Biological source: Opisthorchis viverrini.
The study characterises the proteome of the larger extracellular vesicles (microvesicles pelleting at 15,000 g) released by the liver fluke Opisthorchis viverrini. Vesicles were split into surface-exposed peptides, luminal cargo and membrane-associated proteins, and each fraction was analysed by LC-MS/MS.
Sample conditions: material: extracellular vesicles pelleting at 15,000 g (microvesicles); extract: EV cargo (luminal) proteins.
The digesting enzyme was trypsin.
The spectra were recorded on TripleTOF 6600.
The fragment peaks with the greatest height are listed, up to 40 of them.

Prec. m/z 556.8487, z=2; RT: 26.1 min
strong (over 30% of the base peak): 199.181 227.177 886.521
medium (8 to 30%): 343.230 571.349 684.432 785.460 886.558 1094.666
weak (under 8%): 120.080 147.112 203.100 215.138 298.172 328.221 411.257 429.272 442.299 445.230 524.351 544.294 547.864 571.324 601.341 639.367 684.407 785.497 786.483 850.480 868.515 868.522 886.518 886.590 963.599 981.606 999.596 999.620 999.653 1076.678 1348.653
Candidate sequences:
1) IITTLEVPVK: 99%
Elemental formula: C52H93N11O15; Share of listed intensity explained: 70%; Species: Opisthorchis viverrini; Neutral mass: 1111.683 Da
Assigned peaks: 886.521 is y(8) | 199.181 is a(2) | 227.177 is b(2) | 343.230 is y(3) | 571.349 is y(5) | 684.432 is y(6) | 442.299 is y(4) | 328.221 is b(3) | 999.620 is y(9) | 411.257 is b(4)-H2O | 203.100 is TT internal | 215.138 is IT internal | 981.606 is y(9)-H2O | 429.272 is b(4) | 147.112 is y(1) | 524.351 is b(5)-H2O | 868.515 is y(8)-H2O | 445.230 is TTLE internal